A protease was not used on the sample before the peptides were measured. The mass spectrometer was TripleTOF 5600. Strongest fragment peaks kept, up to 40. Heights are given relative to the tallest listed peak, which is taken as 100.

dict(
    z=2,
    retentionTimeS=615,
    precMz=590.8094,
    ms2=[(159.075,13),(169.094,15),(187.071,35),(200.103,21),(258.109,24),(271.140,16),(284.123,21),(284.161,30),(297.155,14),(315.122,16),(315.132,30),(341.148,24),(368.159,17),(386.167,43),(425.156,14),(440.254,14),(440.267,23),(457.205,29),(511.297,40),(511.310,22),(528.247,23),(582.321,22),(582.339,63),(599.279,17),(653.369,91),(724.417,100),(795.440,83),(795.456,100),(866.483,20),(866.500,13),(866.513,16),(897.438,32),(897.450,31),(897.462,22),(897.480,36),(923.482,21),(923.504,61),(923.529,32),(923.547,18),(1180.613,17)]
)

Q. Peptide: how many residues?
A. 14 residues long.

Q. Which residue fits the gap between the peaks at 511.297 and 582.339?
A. They sit 71.042 apart, and that matches alanine (A) (residue mass 71.037).

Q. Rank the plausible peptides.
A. DAAGAAAAAARPAP (0.99)

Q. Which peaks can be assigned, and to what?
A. 159.08 a2+, 187.07 b2+, 200.10 int. AAG, 258.11 b3+, 271.14 int. AAGA, 284.16 y3+, 315.13 b4+, 368.16 b5-H2O+, 386.17 b5+, 440.27 y4+, 457.21 b6+, 511.30 y5+, 528.25 b7+, 582.34 y6+, 599.28 b8+, 653.37 y7+, 724.42 y8+, 795.44 y9+, 866.48 y10+, 897.45 b11+, 923.50 y11+, 1180.61 prec+

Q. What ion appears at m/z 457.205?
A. What appears at m/z 457.205 is b6+, namely the first 6 residues (DAAGAA), charge 1+.

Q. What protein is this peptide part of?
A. Junction-mediating and -regulatory protein (JMY, Q8N9B5), residues 159 to 172.